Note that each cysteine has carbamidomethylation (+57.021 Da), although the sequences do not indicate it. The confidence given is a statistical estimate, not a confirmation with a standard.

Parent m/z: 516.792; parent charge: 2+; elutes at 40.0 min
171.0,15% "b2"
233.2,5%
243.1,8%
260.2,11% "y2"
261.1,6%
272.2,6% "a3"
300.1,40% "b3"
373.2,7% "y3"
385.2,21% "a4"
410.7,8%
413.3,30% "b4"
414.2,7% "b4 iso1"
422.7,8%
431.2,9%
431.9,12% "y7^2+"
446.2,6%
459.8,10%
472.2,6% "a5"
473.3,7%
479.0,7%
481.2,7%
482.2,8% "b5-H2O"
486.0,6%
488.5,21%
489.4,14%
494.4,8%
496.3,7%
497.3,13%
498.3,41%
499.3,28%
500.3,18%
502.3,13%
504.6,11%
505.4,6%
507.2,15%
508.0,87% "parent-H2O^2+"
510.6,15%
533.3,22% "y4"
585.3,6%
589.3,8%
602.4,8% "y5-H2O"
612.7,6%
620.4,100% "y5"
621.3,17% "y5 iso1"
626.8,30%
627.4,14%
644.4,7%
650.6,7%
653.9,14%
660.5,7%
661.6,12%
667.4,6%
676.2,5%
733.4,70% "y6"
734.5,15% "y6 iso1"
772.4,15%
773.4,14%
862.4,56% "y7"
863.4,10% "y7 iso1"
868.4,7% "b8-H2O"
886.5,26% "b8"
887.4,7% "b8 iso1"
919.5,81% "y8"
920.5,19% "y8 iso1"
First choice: IGELSCLLK (0.99)
PTMs: only the fixed ones; Calculated monoisotopic mass: 1031.5685 Da; Matched intensity: 61%; Backbone bonds with an ion: 8 of 8; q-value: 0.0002; Measured neutral mass: 1031.569 Da

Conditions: The sample: run type: standard; material: synthetic tryptic peptide pool. Tandem mass spectra were obtained on Orbitrap Fusion ETD by means of CID fragmentation. The fragment scans are low resolution (about ±0.5 m/z). No biological sample was used; the peptides were synthesised.